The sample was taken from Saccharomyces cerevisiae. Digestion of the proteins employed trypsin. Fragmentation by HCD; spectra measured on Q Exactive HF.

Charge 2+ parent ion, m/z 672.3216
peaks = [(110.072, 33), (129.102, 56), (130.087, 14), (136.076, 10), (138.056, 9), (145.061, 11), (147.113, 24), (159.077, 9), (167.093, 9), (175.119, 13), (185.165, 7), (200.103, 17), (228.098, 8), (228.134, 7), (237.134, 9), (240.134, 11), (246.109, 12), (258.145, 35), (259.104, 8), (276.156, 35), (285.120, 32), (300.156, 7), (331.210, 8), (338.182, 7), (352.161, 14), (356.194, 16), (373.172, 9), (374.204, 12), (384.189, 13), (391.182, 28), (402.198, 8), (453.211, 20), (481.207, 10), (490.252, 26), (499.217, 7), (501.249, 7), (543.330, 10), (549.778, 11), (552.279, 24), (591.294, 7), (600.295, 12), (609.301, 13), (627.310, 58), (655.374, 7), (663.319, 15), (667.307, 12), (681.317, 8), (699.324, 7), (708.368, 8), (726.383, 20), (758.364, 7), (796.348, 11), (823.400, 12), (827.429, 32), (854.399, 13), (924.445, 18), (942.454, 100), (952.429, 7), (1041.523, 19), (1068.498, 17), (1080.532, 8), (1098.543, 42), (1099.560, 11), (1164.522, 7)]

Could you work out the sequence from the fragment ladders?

The precursor sits at m/z 672.3216 with charge 2+, so the neutral mass is 1342.629 Da.

y ions, from the C-terminus, starting at water plus a proton (19.018):
y1 147.113: +128.095 = K
y2 276.156: +129.043 = E
y3 391.182: +115.026 = D
y4 490.252: +99.070 = V
y5 627.310: +137.058 = H
y6 726.383: +99.073 = V
y7 827.429: +101.046 = T
y8 942.454: +115.025 = D
y9 1041.523: +99.069 = V
y10 1098.543: +57.020 = G
The whole peptide (MH+) lies 245.09 above the last y ion, matching a gap that may be M + N (this step gives no order)

Take a proton (1.007) as the start and read the b series from the N-terminus:
b2 145.061: +144.054 = a gap that may be G + S (this step gives no order)
b3 246.109: +101.048 = T
b? 402.198: +156.089 = a gap that may be R, or G + V (this step gives no order)
b? 854.399: +452.201 = an unresolved gap
b? 1068.498: +214.099 = a gap that may be D + V (this step gives no order)
Last b -> MH+ - H2O (whole peptide): 257.13 = a gap that may be A + W, or E + K (this step gives no order)

From these steps alone: [144.054]TGVDTVHVDEK.

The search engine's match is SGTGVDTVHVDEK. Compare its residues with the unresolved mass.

The gap of 144.054 is SG, calculated 144.053.
The whole peptide comes to 1342.636 Da, against 1342.629 measured.

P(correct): 0.90
Fragment annotation:
imm. H 110.07
y1-H2O 129.10
y1-NH3 130.09
b2 145.06
y1 147.11
internal GT 159.08
b3-H2O 228.10
internal VH 237.13
b3 246.11
y2-H2O 258.15
y2 276.16
b4-H2O 285.12
internal TVH 338.18
internal HVD 352.16
y3-H2O 373.17
a5 374.20
b5-H2O 384.19
y3 391.18
b5 402.20
internal DTVH 453.21
internal HVDE 481.21
y4 490.25
b6-H2O 499.22
y10++ 549.78
y11-H2O++ 591.29
y11++ 600.30
y5-H2O 609.30
y5 627.31
precursor-H2O++ 663.32
y6-H2O 708.37
y6 726.38
y7 827.43
b9 854.40
y8-H2O 924.45
y8 942.45
y9 1041.52
b11 1068.50
y10-H2O 1080.53
y10 1098.54